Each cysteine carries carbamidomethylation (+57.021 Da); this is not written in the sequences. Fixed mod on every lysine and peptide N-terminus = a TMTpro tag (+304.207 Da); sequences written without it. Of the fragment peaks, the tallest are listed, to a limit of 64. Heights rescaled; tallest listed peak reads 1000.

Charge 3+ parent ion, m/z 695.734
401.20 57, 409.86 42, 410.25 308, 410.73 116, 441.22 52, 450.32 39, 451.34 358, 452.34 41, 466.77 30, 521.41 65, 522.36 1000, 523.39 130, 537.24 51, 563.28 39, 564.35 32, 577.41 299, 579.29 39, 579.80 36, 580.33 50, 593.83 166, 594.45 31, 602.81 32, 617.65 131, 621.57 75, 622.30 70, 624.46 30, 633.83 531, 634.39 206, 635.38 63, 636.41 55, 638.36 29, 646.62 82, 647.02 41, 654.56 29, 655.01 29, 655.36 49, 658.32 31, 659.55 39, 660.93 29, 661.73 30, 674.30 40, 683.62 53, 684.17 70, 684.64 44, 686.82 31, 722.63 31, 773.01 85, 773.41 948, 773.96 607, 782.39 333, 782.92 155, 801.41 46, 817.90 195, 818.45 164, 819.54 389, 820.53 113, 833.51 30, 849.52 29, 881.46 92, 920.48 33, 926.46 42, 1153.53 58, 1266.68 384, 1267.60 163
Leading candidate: SWLADEFIPTVAK (confidence 0.99)
PTMs: only the fixed ones
Chemical formula: C86[13C]14H155N17[15N]4O26
Share of listed intensity explained: 62%
Protein match: Malate dehydrogenase (mdh, A0A291QDZ5)
Protein positions: 214-226
Cleavage: one end was not made by the enzyme
Assigned peaks:
401.20 57 [unknown], 409.86 42 [unknown], 410.25 308 [y5(2+)], 410.73 116 [unknown], 441.22 52 [unknown], 450.32 39 [unknown], 451.34 358 [y1], 452.34 41 [y1 iso1], 466.77 30 [y6(2+)], 521.41 65 [unknown], 522.36 1000 [y2], 523.39 130 [y2 iso1], 537.24 51 [unknown], 563.28 39 [unknown], 564.35 32 [unknown], 577.41 299 [b7(2+)], 579.29 39 [unknown], 579.80 36 [unknown], 580.33 50 [unknown], 593.83 166 [unknown], 594.45 31 [unknown], 602.81 32 [unknown], 617.65 131 [unknown], 621.57 75 [y3], 622.30 70 [unknown], 624.46 30 [unknown], 633.83 531 [b8(2+)], 634.39 206 [unknown], 635.38 63 [unknown], 636.41 55 [unknown], 638.36 29 [unknown], 646.62 82 [unknown], 647.02 41 [unknown], 654.56 29 [unknown], 655.01 29 [unknown], 655.36 49 [unknown], 658.32 31 [unknown], 659.55 39 [unknown], 660.93 29 [unknown], 661.73 30 [unknown], 674.30 40 [unknown], 683.62 53 [unknown], 684.17 70 [unknown], 684.64 44 [unknown], 686.82 31 [unknown], 722.63 31 [y4], 773.01 85 [unknown], 773.41 948 [b11-18(2+)], 773.96 607 [unknown], 782.39 333 [b11(2+)], 782.92 155 [unknown], 801.41 46 [unknown], 817.90 195 [b12(2+)], 818.45 164 [unknown], 819.54 389 [y5], 820.53 113 [y5 iso1], 833.51 30 [unknown], 849.52 29 [a5], 881.46 92 [unknown], 920.48 33 [unknown], 926.46 42 [unknown], 1153.53 58 [b7], 1266.68 384 [b8], 1267.60 163 [b8 iso1]

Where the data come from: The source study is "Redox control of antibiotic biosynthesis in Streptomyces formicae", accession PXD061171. Taxonomy: Streptomyces formicae. Experimental condition: material: whole-cell biomass; medium: SFM agar; time: 5 days growth. Proteolysis: trypsin. Instrument = Orbitrap Eclipse; fragmentation = CID. Low-resolution MS/MS; allow 0.5 m/z on fragment masses.